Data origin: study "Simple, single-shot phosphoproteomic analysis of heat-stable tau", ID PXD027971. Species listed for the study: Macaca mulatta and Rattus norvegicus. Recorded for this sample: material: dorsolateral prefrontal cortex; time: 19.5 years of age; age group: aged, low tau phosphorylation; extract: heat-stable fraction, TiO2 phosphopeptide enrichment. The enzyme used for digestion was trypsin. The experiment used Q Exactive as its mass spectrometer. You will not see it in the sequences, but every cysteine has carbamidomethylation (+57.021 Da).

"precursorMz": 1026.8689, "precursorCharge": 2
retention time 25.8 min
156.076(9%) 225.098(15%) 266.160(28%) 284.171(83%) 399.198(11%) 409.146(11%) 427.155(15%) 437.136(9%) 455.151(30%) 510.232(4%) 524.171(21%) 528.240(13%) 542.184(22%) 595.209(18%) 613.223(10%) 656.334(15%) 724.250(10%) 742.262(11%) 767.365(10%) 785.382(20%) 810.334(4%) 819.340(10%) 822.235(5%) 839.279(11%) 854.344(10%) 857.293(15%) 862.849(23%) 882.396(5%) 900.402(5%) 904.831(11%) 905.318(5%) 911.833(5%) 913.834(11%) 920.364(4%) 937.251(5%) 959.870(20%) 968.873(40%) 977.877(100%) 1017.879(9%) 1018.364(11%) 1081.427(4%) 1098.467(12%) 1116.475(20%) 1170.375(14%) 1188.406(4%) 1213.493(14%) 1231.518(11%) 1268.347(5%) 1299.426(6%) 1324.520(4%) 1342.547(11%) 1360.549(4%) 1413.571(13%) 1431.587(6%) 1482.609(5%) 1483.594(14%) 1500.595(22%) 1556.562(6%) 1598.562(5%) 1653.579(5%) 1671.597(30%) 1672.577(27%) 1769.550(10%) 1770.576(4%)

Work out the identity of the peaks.
284.171 -> y2, 399.198 -> y3, 528.240 -> y4, 656.334 -> y5, 785.382 -> y6, 900.402 -> y7, 1598.562 -> y13, 911.833 -> y15^2+, 455.151 -> b4, 542.184 -> b5, 613.223 -> b6, 742.262 -> b7, 857.293 -> b8, 1268.347 -> b11, 1769.550 -> b15, 266.160 -> y2-18, 510.232 -> y4-18, 767.365 -> y6-18, 882.396 -> y7-18, 1098.467 -> y9-98, 1213.493 -> y10-98, 1342.547 -> y11-98, 1413.571 -> y12-98, 1500.595 -> y13-98, 819.340 -> y14-98^2+, 862.849 -> y15-98^2+, 920.364 -> y16-98^2+, 437.136 -> b4-18, 524.171 -> b5-18, 595.209 -> b6-18, 724.250 -> b7-18, 839.279 -> b8-18, 1170.375 -> b11-98, 1299.426 -> b12-98, 1556.562 -> b14-98, 1671.597 -> b15-98, 904.831 -> b16-98^2+, 427.155 -> a4, 977.877 -> prec-98^2+, 1018.364 -> prec-17^2+, 225.098 -> int SH

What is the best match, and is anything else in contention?
DDSHSAEDS(+79.97)EDEKEDHK
How sure: strong
Alternatives: DDSHS(+79.97)AEDSEDEKEDHK [very weak]

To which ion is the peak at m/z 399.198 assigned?
The annotation at m/z 399.198 is y3, which stands for the last 3 residues (DHK), charge 1+.

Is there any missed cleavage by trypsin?
Count: 1. Location: after K13.

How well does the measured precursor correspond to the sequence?
Computed m/z 1026.8687, giving +0.2 ppm error.